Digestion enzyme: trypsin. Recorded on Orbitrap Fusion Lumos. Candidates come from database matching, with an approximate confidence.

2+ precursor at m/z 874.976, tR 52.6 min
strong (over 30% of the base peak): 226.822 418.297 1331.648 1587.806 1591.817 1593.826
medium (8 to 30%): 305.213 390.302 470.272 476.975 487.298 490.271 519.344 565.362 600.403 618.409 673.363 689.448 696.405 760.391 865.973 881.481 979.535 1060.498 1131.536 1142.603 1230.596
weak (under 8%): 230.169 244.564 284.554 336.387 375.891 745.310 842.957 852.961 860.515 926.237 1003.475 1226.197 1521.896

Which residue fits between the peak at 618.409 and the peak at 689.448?
Taking the difference yields 71.039, in agreement with alanine (A), residue mass 71.037.

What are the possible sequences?
(tmtpro)-ITVAGGGESGQ(deam)AGAIR (secure, 98%)

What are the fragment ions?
[(305.213, "whole tag"), (390.302, "a1"), (418.297, "b1"), (470.272, "y5-NH3"), (487.298, "y5"), (519.344, "b2"), (600.403, "b3-H2O"), (618.409, "b3"), (673.363, "y7"), (689.448, "b4"), (760.391, "y8"), (860.515, "b7"), (865.973, "p-H2O++"), (1003.475, "y11"), (1060.498, "y12"), (1131.536, "y13"), (1230.596, "y14"), (1331.648, "y15")]

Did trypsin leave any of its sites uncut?
Zero.

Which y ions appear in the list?
y5, y7, y8, y11, y12, y13, y14 and y15.